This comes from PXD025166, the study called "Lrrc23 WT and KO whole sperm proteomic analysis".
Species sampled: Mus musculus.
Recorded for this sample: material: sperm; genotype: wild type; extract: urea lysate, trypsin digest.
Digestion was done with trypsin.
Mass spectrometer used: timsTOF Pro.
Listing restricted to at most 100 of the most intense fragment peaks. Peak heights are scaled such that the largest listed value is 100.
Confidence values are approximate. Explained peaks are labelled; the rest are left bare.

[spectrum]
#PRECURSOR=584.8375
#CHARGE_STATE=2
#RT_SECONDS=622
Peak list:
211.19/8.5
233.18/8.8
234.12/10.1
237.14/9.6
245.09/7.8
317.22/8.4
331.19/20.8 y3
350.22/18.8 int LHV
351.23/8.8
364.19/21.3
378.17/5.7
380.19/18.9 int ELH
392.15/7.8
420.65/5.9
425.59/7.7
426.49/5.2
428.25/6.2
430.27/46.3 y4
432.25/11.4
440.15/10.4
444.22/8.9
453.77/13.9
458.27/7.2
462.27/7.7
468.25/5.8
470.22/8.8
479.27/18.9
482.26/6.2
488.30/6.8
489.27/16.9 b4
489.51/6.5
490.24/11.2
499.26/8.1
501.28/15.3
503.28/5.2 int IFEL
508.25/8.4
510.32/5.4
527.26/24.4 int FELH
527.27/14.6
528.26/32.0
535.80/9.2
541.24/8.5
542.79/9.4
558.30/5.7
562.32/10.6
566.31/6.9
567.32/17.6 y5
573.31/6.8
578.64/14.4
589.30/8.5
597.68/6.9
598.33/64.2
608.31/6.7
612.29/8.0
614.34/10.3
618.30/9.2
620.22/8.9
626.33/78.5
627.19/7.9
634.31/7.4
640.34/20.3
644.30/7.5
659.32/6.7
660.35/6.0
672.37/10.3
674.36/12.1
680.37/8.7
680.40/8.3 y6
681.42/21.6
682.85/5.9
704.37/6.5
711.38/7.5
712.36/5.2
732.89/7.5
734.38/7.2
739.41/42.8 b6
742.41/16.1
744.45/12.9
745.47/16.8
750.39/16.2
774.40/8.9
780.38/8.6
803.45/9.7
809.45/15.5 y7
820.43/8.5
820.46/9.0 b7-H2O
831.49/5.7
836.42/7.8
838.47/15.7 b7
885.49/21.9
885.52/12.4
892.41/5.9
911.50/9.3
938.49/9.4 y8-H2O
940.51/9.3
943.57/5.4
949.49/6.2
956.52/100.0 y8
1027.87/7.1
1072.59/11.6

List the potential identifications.
VIFELHVPSK (prob. 99%)

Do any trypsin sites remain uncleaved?
No.